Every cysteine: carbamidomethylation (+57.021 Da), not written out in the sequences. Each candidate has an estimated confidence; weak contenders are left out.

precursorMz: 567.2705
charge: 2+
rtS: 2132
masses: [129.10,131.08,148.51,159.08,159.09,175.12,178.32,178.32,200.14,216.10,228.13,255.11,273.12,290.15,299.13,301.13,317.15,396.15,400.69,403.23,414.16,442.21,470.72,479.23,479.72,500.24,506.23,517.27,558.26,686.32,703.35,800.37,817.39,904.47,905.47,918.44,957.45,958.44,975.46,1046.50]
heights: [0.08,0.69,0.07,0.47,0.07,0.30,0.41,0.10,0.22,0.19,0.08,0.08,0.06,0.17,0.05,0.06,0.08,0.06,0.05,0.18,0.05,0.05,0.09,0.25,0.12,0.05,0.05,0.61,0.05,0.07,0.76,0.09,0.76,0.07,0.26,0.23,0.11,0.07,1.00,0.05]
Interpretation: SAGTNWNIDR - 0.99
Error: +0.3 ppm; Share of listed intensity explained: 84%; Bond coverage: 9 of 9; Specificity: one end was not made by the enzyme
Peak identities: 175.12 is y1; 290.15 is y2; 403.23 is y3; 517.27 is y4; 703.35 is y5; 817.39 is y6; 918.44 is y7; 975.46 is y8; 1046.50 is y9; 159.08 is b2; 216.10 is b3; 317.15 is b4; 273.12 is y2-17; 500.24 is y4-17; 686.32 is y5-17; 800.37 is y6-17; 400.69 is y6-17(2+); 957.45 is y8-18; 958.44 is y8-17; 479.23 is y8-18(2+); 479.72 is y8-17(2+); 299.13 is b4-18; 414.16 is b5-17; 131.08 is a2; 558.26 is prec-18(2+); 200.14 is internal-NI-28; 228.13 is internal-NI; 301.13 is internal-NW; 159.09 is immonium W

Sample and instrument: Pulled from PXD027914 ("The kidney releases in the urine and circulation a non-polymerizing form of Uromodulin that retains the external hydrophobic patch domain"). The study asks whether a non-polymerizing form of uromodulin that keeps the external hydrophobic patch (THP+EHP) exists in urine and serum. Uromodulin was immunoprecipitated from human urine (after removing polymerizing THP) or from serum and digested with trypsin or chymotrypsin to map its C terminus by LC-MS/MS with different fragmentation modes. Sample conditions: organism: Homo sapiens; method: Orbitrap Fusion Lumos, trypsin digest, EThcD. Enzymatic digestion was performed using trypsin. The method of fragmentation was HCD.